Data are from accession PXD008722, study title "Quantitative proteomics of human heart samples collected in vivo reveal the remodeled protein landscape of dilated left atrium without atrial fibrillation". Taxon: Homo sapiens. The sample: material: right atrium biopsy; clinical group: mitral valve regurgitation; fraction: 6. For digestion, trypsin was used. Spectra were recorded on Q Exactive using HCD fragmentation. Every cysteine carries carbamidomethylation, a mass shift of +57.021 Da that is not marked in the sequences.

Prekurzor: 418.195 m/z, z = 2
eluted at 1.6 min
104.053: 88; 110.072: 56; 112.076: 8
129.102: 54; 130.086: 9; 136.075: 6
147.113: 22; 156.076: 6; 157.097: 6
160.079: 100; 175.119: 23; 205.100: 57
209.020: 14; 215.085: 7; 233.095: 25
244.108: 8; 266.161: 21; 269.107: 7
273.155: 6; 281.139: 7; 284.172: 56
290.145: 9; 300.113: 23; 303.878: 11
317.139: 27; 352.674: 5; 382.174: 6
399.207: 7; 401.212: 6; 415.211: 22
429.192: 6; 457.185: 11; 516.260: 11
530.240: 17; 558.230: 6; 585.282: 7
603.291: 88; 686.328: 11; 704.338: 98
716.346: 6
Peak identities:
147.113 → y1 +K
284.172 → y2 +H
415.211 → y3 +M
516.260 → y4 +T
603.291 → y5 +S
704.338 → y6 +T
352.674 → y6 2+
233.095 → b2 +MT
129.102 → y1-H2O
130.086 → y1-NH3
266.161 → y2-H2O
585.282 → y5-H2O
686.328 → y6-H2O
215.085 → b2-H2O
205.100 → a2
269.107 → MH internal
457.185 → STMH internal
104.053 → imm. M
110.072 → imm. H
Likeliest peptide: MTSTMHK
Match confidence: near certain
Monoisotopic mass: 834.3728 Da
Share of listed intensity explained: 68%
Backbone bonds with an ion: 6 of 6
Taxon: Homo sapiens
Precursor neutral mass: 834.375 Da
Residues the ladder does not order: none